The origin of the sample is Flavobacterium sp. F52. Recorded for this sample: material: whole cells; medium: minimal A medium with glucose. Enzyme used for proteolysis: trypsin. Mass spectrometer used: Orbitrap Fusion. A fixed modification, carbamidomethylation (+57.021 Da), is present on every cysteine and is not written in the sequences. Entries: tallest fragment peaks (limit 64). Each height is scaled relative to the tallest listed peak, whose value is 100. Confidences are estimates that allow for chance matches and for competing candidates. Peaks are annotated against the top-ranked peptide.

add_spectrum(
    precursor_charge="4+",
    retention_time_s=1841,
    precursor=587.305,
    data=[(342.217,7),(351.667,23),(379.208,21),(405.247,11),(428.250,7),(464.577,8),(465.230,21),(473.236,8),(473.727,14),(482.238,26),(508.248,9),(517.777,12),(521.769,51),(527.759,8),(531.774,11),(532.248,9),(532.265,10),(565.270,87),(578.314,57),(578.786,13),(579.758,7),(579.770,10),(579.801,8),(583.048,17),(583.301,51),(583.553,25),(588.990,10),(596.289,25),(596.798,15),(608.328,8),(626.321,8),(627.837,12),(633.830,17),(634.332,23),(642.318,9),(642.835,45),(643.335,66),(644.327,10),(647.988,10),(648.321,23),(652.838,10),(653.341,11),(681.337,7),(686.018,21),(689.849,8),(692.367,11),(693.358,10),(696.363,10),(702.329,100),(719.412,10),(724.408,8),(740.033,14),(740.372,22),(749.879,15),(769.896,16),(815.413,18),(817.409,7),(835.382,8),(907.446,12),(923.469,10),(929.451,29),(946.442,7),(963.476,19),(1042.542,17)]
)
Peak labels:
  379.208 y3 +GFR
  508.248 y4 +E
  565.270 y5 +G
  702.329 y6 +H
  351.667 y6(2+)
  815.413 y7 +I
  929.451 y8 +N
  465.230 y8(2+)
  1042.542 y9 +L
  521.769 y9(2+)
  578.314 y10(2+) +I
  642.835 y11(2+) +E
  692.367 y12(2+) +V
  749.879 y13(2+) +D
  907.446 y16(2+) +ADE
  647.988 y17(3+) +K
  740.033 y19(3+) +YL
  405.247 b3 +KYL
  719.412 b6 +KAD
  963.476 b8 +ED
  482.238 b8(2+)
  531.774 b9(2+) +V
  596.289 b10(2+) +E
  652.838 b11(2+) +I
  633.830 y11-H2O(2+)
  946.442 b8-NH3
  473.236 b8-H2O(2+)
  473.727 b8-NH3(2+)
  644.327 b11-NH3(2+)
  583.048 parent-NH3(4+)
  428.250 int. LKAD
  634.332 y11-H2O(2+)+i
  643.335 y11(2+)+i
  648.321 y17(3+)+i
  653.341 b11(2+)+i
  740.372 y19(3+)+i
Candidate: KYLKADEDVEILNIHGEGFR, 0.99
Modified residues: none
Molecular formula: C105H164N28O33
Matched intensity: 72%
Backbone bonds with an ion: 15 of 19
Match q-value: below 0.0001